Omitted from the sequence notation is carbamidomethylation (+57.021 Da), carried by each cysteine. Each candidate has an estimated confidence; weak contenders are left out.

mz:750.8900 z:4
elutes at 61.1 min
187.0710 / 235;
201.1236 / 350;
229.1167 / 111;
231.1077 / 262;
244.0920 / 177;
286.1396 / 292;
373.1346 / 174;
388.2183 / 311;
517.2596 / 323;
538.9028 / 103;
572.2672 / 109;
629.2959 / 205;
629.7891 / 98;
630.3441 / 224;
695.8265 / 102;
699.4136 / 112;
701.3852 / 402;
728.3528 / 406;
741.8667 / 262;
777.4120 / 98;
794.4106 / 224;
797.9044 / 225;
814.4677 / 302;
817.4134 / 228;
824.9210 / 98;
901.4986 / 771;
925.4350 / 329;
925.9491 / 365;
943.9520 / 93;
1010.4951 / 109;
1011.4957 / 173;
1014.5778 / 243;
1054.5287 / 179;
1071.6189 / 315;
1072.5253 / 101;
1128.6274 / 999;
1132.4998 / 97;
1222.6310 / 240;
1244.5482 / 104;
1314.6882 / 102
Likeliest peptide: [Carbamyl]-GVVNKPATFTVNTKDAGEGGLSLAIEGPSK (0.90)
Modifications: carbamylation on the N-terminus; Precursor error: -8.5 ppm; Protein match: Filamin-A (FLNA, P21333); Location: 1878-1907; Protein's organism: Homo sapiens; Residues whose order the peaks leave open: G1-A16, G17-E18, G27-K30
Peaks accounted for:
mz,ion
388.22,y4
517.26,y5
630.34,y6
701.39,y7
814.47,y8
901.50,y9
1014.58,y10
1128.63,y12
1314.69,y14
741.87,y16-H2O²⁺
187.07,DA internal
201.12,TV internal
244.09,DAG internal
373.13,DAGE internal

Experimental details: The sample comes from Homo sapiens. Conditions of this sample: material: exosomes (extracellular vesicles) from AML blasts; clinical group: acute myeloid leukemia; method: LC-MS/MS, Q Exactive. How were the ions fragmented? By HCD.